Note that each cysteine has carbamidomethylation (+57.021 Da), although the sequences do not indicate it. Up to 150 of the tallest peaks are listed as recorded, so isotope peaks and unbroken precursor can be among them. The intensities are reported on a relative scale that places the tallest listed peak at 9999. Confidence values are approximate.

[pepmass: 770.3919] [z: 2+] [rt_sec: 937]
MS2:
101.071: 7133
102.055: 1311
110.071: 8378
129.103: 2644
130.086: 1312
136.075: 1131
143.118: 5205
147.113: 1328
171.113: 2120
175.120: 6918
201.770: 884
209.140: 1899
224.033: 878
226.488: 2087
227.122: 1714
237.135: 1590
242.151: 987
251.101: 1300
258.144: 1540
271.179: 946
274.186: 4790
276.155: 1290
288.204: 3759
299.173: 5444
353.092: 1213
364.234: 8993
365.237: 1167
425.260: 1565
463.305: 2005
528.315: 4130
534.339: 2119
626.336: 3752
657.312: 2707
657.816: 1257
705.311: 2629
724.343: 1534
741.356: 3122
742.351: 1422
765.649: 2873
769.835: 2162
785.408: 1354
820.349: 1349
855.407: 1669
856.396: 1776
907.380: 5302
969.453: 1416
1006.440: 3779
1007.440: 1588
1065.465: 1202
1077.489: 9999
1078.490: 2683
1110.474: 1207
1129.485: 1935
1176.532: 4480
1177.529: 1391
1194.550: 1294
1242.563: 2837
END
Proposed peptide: LLHVAVSDSNDDVR (prob. 0.99)
Mods: none; Elemental formula: C64H106N20O24; Precursor error: +0.2 ppm; Bond coverage: 9 of 13; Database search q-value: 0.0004; Source protein: 26S proteasome regulatory subunit RPN2 (RPN2, P32565); Position in protein: 571-584; Taxon: Saccharomyces cerevisiae; Precursor neutral mass: 1538.769 Da; Order taken from the database: S9-D12
Peak labels:
* 1077.489 = y10
* 364.234 = b3
* 110.071 = Imm-H
* 175.120 = y1
* 907.380 = y8
* 143.118 = int. VA-CO
* 274.186 = y2
* 1176.532 = y11
* 1006.440 = y9
* 657.312 = y12 2+
* 1078.490 = y10 iso1
* 705.311 = y6
* 171.113 = int. VA
* 534.339 = b5
* 463.305 = b4
* 209.140 = int. HV-CO
* 237.135 = int. HV
* 1007.440 = y9 iso1
* 258.144 = int. AVS
* 1177.529 = y11 iso1
* 820.349 = y7
* 657.816 = y12 2+ iso1
* 365.237 = b3 iso1

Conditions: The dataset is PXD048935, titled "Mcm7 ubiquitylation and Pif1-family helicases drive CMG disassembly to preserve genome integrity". The sample under study is from Saccharomyces cerevisiae. The study asks which proteins partner with the F-box protein Dia2 of the SCF-Dia2 ubiquitin ligase in budding yeast, and which partners depend on the Dia2 TPR domain. Protein A-tagged Dia2 or Dia2∆TPR was immunoprecipitated from S-phase cell extracts. Controls were TAP tag alone and TAP-tagged Sld5 of the CMG helicase. Sample details: strain: W303 background; material: cell extract immunoprecipitate; time: mid S-phase; extract: IgG immunoprecipitation, gel lane cut into 40 slices. The protein sample was treated with trypsin for digestion. The spectra were recorded on Orbitrap Exploris 480.